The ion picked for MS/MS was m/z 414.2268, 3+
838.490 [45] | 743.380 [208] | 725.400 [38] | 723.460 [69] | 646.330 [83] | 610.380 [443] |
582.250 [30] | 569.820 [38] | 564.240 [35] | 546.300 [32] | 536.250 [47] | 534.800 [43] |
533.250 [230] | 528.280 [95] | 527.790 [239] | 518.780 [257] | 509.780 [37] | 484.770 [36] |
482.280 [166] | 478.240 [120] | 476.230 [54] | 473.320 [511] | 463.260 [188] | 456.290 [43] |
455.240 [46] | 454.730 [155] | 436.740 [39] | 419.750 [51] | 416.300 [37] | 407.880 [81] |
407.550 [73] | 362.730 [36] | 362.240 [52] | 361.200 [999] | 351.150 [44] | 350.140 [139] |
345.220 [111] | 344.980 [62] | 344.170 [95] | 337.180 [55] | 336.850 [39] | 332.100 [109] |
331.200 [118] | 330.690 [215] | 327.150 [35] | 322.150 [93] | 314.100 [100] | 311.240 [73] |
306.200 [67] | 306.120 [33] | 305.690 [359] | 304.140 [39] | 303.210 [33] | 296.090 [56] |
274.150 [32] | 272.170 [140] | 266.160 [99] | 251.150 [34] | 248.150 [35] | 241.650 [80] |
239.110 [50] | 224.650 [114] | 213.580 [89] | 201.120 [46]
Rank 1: SVESDIHGLRK
Estimated probability: 0.99
PTMs: none
Calculated monoisotopic mass: 1239.6571 Da
Intensity explained: 32%
Cleavages seen: 8 of 10
Protein: Keratin, type I cytoskeletal 18 (Krt18, Q5BJY9)
Location: 170-180
Termini: one end was not made by the enzyme
Fragment ions:
mz,ion
303.210,y2
305.690,y5 2+
362.240,y6 2+
416.300,y3
419.750,y7 2+
456.290,y4-NH3
463.260,y8 2+
473.320,y4
518.780,y9-H2O 2+
527.790,y9 2+
610.380,y5
723.460,y6
838.490,y7

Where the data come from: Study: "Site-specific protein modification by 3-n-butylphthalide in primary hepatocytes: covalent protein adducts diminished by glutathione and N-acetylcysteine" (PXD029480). Source organism: Rattus norvegicus. Protease for the digest: trypsin. Tandem mass spectra were obtained on Q Exactive HF-X.